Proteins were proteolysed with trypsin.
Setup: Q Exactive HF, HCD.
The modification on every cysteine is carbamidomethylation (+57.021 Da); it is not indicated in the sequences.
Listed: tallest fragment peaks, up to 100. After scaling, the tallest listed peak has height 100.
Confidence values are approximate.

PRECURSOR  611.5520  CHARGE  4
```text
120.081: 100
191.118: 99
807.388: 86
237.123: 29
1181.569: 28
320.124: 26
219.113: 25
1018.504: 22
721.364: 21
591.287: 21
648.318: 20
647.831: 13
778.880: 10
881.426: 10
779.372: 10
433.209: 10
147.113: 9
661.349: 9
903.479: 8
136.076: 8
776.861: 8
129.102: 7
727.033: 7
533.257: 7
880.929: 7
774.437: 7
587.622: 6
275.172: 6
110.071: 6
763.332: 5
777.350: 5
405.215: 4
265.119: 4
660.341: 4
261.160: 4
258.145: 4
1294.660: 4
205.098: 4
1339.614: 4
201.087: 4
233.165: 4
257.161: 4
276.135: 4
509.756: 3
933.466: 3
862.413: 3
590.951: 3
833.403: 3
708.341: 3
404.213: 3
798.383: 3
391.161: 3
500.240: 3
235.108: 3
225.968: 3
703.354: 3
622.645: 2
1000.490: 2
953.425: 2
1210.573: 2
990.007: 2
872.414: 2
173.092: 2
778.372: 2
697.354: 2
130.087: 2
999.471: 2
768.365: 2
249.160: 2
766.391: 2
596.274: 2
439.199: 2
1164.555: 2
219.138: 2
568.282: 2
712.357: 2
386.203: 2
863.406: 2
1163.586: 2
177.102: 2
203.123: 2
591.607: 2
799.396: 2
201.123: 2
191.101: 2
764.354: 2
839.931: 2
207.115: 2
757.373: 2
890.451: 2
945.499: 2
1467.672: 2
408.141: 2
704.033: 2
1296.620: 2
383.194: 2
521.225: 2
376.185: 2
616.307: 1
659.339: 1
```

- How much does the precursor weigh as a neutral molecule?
  By the relation M = (m/z − 1.00728) × 4, M is 2442.179 Da.

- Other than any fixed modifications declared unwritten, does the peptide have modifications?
  None.

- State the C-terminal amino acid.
  It is arginine (R).

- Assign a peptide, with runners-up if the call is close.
  TYAELSILHSDTLHVDPDNFR
Assignment confidence: very high

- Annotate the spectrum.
  120.081 is imm(F); 237.123 is a2; 648.318 is y5; 881.426 is y15-NH3++; 136.076 is imm(Y); 776.861 is y13++; 727.033 is y19+++; 533.257 is y4-H2O; 880.929 is y15-H2O++; 110.071 is imm(H); 763.332 is y6; 265.119 is b2; 660.341 is y17+++; 276.135 is y4++; 933.466 is y16++; 862.413 is y7; 833.403 is y14++; 708.341 is y12++; 500.240 is y8++; 703.354 is y18+++; 622.645 is y16+++; 990.007 is y17++; 999.471 is y8

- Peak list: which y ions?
  y4, y5, y6, y7, y8, y12, y13, y14, y16, y17, y18 and y19.

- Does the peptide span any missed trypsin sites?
  None present.

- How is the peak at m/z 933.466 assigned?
  At m/z 933.466: y16++, corresponding to the last 16 residues (SILHSDTLHVDPDNFR), charge 2+.